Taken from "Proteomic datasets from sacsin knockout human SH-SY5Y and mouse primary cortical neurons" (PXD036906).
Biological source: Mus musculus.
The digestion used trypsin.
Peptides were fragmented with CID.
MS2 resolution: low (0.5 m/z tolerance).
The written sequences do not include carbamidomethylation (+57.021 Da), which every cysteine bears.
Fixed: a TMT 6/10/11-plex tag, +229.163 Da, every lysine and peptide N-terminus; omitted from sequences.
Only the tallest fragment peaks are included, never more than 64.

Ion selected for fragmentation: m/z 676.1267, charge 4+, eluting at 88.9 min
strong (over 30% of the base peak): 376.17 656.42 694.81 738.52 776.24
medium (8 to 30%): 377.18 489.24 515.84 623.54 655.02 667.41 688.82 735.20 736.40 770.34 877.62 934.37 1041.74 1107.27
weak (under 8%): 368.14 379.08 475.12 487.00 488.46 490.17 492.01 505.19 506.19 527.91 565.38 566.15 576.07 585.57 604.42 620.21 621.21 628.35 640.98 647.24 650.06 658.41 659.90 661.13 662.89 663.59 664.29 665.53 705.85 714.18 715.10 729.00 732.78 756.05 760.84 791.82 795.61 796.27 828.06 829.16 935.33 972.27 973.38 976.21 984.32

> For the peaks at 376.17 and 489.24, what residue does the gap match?
Gap 113.07: leucine or isoleucine (L/I), residue mass 113.08.

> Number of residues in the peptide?
Number of residues: 17.

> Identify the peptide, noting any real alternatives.
VSEQKPQATYYNVDMLK
Certainty: 99%

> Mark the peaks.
{"y1": 376.17, "y1 13C": 377.18, "y2": 489.24, "y2 13C": 490.17, "b5++": 515.84, "y3": 620.21, "y3 13C": 621.21, "b7++": 628.35, "y9++": 688.82, "y4": 735.20, "y4 13C": 736.40, "b11++": 877.62, "b12++": 934.37, "b14++": 1041.74, "b15++": 1107.27}

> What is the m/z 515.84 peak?
For m/z 515.84, the assignment is b5++: the first 5 residues (VSEQK), charge 2+.

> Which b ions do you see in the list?
b5, b7, b11, b12, b14 and b15.